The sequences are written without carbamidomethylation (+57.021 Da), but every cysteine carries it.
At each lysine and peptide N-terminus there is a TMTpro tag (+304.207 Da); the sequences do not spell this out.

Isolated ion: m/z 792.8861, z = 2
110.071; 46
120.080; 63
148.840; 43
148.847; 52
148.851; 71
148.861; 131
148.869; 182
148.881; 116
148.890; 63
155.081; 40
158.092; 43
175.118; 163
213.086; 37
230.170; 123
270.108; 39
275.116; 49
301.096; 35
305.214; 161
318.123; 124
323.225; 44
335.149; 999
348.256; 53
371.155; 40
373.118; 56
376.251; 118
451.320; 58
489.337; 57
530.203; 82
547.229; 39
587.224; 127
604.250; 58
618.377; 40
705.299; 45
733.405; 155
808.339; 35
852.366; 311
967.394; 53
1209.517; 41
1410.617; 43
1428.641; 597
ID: ALEDFTGPDCR - 99%
Mods: only the fixed ones
Formula: C61[13C]7H106N16[15N]2O23S
Calculated monoisotopic mass: 1583.7574 Da
Mass error: +0.1 ppm
Intensity explained: 64%
Bonds covered: 9 of 10
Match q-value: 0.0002
Taxon: Mus musculus
Order not fixed by the main ion series: P8-D9
Fragment ions:
110.071; 46 = none
120.080; 63 = F immonium
148.840; 43 = none
148.847; 52 = none
148.851; 71 = none
148.861; 131 = none
148.869; 182 = none
148.881; 116 = none
148.890; 63 = none
155.081; 40 = int GP
158.092; 43 = y1-NH3+
175.118; 163 = y1+
213.086; 37 = int PD
230.170; 123 = none
270.108; 39 = int GPD
275.116; 49 = none
301.096; 35 = none
305.214; 161 = whole tag
318.123; 124 = y2-NH3+
323.225; 44 = none
335.149; 999 = y2+
348.256; 53 = a1+
371.155; 40 = int TGPD
373.118; 56 = int PDC
376.251; 118 = b1+
451.320; 58 = none
489.337; 57 = b2+
530.203; 82 = y4-NH3+
547.229; 39 = y4+
587.224; 127 = y5-NH3+
604.250; 58 = y5+
618.377; 40 = b3+
705.299; 45 = y6+
733.405; 155 = b4+
808.339; 35 = none
852.366; 311 = y7+
967.394; 53 = y8+
1209.517; 41 = y10+
1410.617; 43 = none
1428.641; 597 = none

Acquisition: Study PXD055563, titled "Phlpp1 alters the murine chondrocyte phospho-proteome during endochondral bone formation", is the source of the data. Sample organism: Mus musculus. Recorded for this sample: material: chondrocytes; extract: total protein (unenriched); fraction: 07. The digest was prepared with trypsin. Source instrument: Orbitrap Fusion Lumos.